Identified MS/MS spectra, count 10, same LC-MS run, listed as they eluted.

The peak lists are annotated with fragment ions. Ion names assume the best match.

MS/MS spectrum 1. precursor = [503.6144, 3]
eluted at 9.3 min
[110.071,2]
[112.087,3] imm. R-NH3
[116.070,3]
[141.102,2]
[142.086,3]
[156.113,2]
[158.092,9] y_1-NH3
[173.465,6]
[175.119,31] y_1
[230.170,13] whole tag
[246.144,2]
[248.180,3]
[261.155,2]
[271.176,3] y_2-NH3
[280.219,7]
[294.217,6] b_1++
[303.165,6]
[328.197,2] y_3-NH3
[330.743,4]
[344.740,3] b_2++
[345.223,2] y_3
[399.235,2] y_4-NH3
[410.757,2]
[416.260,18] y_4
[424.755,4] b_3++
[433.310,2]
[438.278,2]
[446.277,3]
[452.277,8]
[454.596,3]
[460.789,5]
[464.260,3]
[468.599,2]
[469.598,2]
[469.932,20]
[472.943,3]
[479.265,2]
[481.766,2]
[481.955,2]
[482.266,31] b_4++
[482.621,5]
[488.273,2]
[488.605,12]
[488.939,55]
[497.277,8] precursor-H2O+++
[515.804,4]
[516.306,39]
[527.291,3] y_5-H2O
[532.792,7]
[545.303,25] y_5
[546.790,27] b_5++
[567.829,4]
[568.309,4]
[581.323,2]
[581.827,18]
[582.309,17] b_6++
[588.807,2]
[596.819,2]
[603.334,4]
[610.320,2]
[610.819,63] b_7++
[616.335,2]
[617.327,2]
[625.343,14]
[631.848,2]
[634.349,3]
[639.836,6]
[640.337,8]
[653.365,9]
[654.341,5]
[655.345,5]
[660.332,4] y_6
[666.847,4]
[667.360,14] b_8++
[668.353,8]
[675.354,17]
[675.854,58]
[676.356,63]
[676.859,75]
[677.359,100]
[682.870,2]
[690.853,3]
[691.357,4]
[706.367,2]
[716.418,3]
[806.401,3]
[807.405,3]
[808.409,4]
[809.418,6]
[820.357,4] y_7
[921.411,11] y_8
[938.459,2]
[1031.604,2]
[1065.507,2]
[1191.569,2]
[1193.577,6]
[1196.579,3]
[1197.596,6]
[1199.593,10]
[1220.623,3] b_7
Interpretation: (tmt)-K(tmt)TC(cam)DEAGLR with an M+1 precursor - near certain, 99%

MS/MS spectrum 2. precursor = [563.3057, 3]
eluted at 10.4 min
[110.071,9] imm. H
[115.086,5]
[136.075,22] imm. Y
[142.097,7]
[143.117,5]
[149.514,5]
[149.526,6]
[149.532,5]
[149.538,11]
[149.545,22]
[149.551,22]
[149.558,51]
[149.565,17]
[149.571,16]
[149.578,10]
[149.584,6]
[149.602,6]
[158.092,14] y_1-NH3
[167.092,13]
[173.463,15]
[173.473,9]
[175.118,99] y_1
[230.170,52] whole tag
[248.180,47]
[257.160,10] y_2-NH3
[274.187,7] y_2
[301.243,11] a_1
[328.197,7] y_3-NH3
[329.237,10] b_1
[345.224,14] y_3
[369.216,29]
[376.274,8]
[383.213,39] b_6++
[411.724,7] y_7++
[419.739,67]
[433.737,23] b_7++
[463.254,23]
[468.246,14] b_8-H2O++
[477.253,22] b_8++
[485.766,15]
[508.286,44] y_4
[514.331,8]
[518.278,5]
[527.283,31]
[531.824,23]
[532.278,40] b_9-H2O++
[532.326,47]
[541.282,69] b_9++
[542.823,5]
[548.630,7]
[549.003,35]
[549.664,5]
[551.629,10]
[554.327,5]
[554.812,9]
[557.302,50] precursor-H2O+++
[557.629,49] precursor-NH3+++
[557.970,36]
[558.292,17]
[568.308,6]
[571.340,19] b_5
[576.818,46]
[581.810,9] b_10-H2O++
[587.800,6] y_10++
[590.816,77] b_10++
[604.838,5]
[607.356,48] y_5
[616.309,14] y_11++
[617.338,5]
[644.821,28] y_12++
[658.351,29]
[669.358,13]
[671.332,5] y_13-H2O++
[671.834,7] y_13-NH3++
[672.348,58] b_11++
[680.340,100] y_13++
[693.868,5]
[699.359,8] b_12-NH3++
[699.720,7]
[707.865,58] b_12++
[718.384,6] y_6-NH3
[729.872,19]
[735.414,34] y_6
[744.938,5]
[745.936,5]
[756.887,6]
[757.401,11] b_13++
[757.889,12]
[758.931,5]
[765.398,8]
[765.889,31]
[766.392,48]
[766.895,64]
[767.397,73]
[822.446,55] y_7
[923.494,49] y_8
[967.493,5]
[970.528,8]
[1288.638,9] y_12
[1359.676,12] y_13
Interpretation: (tmt)-VAGGGH(cam)TSQVYAVR - very likely, 90%

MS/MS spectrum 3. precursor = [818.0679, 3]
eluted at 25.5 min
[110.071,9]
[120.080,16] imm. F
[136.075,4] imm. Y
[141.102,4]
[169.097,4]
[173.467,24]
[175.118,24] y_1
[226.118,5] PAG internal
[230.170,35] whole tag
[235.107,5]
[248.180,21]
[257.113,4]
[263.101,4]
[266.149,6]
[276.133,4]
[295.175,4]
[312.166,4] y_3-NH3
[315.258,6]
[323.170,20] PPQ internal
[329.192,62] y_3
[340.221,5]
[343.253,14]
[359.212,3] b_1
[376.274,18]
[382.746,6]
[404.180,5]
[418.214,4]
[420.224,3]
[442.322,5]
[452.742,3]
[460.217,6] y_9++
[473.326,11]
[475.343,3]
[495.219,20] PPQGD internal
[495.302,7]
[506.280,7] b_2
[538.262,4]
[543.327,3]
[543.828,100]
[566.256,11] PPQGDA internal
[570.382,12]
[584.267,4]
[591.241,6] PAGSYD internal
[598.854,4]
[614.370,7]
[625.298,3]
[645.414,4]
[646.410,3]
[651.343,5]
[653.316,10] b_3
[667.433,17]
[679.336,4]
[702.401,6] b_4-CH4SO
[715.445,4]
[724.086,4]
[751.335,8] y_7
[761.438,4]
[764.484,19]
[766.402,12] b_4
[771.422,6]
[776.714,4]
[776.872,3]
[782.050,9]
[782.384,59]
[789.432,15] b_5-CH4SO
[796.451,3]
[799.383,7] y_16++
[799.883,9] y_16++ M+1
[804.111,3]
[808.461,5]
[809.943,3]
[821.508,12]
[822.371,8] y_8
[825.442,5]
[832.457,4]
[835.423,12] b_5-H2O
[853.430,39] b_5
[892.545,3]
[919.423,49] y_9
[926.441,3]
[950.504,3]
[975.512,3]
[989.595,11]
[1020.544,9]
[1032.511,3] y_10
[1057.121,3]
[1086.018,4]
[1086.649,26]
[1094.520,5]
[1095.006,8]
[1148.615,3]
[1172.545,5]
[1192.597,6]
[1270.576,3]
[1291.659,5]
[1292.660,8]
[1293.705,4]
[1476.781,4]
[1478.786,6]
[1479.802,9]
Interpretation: (tmt)-EFM(ox)LSPPQGDALPAGSYDPGR with an M+2 precursor - near certain, 99%

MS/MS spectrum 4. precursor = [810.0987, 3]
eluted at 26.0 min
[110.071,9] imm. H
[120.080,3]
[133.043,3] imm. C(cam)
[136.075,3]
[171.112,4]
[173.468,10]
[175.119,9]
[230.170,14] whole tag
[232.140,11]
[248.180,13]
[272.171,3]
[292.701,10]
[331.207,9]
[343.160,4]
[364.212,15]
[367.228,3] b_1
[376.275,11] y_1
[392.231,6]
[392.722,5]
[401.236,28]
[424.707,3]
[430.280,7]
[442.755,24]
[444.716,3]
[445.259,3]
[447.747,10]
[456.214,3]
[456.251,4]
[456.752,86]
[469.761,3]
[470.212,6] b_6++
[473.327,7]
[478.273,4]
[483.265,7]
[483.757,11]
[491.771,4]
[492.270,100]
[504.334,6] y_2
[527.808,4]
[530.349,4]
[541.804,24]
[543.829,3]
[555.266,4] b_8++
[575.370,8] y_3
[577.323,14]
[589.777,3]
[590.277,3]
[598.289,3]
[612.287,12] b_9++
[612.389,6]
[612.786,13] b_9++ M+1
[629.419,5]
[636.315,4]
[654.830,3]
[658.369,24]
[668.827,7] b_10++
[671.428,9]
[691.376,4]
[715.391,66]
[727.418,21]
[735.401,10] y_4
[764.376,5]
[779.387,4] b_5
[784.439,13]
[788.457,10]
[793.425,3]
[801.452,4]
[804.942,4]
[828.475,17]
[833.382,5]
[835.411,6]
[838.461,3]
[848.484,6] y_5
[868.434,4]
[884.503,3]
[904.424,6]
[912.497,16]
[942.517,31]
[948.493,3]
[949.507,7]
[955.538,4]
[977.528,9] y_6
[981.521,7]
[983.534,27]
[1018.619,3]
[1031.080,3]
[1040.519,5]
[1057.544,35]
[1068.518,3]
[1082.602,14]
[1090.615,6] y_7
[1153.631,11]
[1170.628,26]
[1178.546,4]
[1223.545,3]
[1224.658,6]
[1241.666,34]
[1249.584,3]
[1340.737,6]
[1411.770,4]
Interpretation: (tmt)-HGPEEC(cam)LGNIIELC(cam)AQK(tmt) with an M+2 precursor - very likely, 90%

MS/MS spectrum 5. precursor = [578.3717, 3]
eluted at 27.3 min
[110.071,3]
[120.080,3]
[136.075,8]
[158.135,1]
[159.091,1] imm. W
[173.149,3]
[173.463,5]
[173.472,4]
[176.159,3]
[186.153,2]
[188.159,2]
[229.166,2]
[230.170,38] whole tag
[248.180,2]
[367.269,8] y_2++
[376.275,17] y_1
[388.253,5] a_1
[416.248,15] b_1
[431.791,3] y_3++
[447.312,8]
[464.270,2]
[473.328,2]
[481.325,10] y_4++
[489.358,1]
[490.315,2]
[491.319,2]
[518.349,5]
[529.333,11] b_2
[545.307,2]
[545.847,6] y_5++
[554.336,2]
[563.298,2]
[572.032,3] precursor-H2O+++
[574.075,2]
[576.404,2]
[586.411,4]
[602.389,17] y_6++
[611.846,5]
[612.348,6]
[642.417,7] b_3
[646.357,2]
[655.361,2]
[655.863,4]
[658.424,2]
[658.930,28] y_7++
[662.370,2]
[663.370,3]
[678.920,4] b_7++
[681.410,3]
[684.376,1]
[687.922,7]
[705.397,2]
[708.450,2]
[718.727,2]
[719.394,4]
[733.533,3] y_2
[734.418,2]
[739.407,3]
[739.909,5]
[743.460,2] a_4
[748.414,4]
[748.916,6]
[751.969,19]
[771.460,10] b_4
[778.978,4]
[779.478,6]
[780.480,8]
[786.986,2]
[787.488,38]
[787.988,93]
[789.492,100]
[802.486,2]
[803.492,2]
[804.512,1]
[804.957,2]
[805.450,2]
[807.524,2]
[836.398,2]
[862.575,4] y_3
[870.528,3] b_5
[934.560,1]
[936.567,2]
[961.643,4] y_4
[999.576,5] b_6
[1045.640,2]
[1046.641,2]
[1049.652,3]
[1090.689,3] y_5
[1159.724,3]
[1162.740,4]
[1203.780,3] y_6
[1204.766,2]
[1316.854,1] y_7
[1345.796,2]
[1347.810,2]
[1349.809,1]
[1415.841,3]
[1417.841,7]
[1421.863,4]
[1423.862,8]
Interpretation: (tmt)-WLLEVEK(tmt)K(tmt) with an M+1 precursor - near certain, 99%

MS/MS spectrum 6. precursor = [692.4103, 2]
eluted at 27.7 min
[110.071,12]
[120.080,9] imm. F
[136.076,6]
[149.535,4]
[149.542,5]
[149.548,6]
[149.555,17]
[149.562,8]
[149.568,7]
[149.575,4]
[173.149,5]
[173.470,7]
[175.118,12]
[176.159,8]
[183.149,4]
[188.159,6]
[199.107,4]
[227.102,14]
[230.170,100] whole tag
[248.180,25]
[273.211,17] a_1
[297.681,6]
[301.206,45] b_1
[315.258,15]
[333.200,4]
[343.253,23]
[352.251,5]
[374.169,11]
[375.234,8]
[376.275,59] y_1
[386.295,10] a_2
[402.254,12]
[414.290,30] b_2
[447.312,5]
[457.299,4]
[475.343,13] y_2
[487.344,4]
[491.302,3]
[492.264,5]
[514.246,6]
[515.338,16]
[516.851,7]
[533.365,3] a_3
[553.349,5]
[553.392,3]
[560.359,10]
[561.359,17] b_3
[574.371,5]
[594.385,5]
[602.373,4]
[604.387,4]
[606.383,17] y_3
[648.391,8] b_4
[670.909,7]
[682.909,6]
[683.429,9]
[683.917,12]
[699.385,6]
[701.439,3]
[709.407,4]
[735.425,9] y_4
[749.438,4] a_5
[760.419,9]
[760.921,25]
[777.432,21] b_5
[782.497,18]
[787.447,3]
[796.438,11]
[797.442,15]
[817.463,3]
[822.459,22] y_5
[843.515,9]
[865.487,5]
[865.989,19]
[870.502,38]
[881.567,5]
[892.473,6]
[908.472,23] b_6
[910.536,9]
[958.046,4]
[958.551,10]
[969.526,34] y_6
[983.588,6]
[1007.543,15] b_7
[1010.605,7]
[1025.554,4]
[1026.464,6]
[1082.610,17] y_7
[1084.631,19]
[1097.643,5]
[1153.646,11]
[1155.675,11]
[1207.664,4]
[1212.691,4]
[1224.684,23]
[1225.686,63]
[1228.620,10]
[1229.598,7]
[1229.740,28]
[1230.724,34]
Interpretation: (tmt)-AIFSEMVK(tmt) with an M+1 precursor - near certain, 99%

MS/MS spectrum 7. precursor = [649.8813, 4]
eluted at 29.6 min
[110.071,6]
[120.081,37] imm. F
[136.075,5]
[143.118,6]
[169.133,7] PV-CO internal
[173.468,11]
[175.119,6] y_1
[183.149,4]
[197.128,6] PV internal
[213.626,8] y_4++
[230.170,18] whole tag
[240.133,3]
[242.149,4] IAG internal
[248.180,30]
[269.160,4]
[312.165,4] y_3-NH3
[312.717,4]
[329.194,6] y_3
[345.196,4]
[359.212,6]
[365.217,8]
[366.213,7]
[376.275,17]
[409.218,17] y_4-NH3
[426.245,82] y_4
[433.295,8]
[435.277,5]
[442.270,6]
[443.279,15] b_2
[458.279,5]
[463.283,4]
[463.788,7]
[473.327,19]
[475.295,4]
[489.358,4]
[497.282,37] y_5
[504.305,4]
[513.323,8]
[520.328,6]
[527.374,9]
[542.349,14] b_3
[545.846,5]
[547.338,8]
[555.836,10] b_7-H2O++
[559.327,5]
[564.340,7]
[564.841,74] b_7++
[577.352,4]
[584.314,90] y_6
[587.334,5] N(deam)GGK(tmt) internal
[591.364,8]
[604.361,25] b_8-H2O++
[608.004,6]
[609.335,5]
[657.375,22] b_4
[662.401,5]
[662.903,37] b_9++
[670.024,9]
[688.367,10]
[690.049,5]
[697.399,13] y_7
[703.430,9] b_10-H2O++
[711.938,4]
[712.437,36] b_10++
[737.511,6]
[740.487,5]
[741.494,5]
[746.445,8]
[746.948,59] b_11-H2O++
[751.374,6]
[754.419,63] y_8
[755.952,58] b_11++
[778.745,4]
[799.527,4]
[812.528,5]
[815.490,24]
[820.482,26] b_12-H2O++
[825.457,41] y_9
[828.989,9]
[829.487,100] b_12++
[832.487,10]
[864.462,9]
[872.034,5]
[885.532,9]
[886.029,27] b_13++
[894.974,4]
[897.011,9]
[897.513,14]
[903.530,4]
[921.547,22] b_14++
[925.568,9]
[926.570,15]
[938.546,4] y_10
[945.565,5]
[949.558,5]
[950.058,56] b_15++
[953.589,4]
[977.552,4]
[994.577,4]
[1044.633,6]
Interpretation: (tmt)-NVVN(deam)GGK(tmt)PVVSFIAGISAPPGR with an M+1 precursor - very likely, 90%

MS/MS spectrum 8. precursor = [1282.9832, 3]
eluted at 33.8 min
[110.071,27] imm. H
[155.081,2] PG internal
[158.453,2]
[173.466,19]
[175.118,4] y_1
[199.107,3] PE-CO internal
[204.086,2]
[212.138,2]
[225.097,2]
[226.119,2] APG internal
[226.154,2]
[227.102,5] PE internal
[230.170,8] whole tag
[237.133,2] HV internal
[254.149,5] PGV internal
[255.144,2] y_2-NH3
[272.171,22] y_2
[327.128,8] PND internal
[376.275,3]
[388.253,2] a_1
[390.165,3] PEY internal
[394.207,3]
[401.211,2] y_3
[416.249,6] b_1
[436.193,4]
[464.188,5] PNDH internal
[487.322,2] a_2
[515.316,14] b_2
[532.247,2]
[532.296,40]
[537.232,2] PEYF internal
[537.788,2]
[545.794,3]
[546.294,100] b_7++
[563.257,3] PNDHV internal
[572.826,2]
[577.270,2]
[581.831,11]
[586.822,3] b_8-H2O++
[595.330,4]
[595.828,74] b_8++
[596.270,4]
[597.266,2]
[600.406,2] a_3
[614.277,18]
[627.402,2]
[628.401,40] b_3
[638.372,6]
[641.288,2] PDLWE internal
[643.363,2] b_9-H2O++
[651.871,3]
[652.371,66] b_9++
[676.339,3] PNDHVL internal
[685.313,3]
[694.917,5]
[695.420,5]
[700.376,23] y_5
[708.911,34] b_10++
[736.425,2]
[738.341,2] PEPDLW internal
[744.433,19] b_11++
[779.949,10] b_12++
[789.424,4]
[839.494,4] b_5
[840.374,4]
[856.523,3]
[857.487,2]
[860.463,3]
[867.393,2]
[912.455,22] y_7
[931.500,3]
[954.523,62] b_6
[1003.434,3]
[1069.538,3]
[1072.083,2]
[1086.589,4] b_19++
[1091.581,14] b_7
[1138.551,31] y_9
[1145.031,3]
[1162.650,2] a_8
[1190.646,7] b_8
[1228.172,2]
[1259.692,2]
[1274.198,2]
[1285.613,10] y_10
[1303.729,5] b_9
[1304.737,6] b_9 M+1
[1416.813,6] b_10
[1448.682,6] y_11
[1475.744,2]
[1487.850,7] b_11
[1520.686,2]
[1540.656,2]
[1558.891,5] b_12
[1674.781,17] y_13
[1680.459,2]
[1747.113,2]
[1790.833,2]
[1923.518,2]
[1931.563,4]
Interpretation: (tmt)-WVIPNDHVLLAAPGVSASDPEYFPEPDLWEPR with an M+1 precursor - near certain, 99%

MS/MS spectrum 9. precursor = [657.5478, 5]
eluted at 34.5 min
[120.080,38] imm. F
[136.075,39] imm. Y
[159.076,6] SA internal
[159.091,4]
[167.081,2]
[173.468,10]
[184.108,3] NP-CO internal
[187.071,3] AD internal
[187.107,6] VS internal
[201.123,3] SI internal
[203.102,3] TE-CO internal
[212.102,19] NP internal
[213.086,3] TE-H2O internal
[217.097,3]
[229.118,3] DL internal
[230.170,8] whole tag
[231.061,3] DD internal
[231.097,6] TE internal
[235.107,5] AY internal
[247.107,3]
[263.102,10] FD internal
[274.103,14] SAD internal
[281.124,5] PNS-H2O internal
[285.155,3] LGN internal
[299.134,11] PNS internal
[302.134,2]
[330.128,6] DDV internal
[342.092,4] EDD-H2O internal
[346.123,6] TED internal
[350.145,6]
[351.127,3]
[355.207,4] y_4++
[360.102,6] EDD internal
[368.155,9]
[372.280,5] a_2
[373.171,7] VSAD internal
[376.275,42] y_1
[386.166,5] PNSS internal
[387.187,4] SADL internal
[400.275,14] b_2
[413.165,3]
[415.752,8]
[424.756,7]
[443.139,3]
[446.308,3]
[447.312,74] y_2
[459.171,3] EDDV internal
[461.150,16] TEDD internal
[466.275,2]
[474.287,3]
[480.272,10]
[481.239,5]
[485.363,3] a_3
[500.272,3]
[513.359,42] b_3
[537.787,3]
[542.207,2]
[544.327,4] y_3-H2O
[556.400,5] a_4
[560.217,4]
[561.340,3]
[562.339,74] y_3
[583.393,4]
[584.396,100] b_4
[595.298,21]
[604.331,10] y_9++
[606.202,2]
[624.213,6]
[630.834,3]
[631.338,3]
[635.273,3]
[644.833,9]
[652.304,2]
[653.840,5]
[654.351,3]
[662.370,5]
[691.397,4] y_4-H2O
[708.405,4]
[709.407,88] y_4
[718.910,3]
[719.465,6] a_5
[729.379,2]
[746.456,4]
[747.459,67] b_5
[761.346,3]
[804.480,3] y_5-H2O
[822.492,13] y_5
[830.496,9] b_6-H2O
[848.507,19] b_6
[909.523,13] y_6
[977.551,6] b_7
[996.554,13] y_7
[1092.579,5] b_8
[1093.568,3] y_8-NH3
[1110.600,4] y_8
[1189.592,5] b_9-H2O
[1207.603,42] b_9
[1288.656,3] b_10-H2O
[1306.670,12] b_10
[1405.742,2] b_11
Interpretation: (tmt)-GILAYTEDDVVSADLLGNPNSSIFDAK(tmt) with an M+1 precursor - very likely, 95%

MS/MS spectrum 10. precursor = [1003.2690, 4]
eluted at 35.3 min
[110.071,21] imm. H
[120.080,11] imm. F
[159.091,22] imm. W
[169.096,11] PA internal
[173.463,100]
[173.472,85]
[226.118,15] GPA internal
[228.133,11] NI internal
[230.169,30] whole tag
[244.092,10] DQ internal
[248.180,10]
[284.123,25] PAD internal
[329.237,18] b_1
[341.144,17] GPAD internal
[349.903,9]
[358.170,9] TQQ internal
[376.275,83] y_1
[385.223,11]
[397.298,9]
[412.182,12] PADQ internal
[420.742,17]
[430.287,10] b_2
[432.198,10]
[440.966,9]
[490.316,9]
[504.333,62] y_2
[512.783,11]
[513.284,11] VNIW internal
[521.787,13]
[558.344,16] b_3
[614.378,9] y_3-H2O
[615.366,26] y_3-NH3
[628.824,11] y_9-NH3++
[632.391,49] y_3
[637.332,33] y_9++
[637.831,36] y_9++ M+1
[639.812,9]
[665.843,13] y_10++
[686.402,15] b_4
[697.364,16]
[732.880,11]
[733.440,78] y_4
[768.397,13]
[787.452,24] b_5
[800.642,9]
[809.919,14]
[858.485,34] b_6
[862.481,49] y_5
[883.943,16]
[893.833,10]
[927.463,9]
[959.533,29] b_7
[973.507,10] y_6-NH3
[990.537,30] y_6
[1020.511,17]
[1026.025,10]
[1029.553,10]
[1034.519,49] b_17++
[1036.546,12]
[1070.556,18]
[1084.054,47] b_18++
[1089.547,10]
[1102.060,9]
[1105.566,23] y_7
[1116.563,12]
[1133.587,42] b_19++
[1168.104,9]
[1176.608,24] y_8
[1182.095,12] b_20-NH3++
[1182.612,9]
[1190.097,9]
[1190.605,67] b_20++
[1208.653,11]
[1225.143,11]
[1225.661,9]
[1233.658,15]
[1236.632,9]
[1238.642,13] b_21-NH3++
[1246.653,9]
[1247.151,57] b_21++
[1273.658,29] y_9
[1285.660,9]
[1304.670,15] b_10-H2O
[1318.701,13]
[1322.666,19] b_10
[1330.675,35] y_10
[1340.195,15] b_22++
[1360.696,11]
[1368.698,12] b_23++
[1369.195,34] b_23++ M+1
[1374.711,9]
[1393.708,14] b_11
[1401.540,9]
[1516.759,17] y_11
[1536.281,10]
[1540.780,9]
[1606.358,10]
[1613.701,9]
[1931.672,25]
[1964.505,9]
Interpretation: (tmt)-VTQQTATTFDAAATFFHVVNIWGPADQETQQK(tmt) with an M+1 precursor - near certain, 99%

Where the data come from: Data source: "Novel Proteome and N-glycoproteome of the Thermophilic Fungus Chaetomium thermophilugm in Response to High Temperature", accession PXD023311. The material is from Thermochaetoides thermophila. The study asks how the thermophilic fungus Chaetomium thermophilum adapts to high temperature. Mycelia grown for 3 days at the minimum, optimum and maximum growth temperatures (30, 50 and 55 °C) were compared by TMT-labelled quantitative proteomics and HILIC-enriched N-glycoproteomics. Sample details: strain: CGMCC 3.17990; material: mycelium; medium: CCM medium; time: 3 days growth; temperature: 30, 50 and 55 °C mixed in one TMT set; fraction: 16. The digestion used trypsin. Tandem mass spectra were obtained on Q Exactive Plus by means of HCD fragmentation.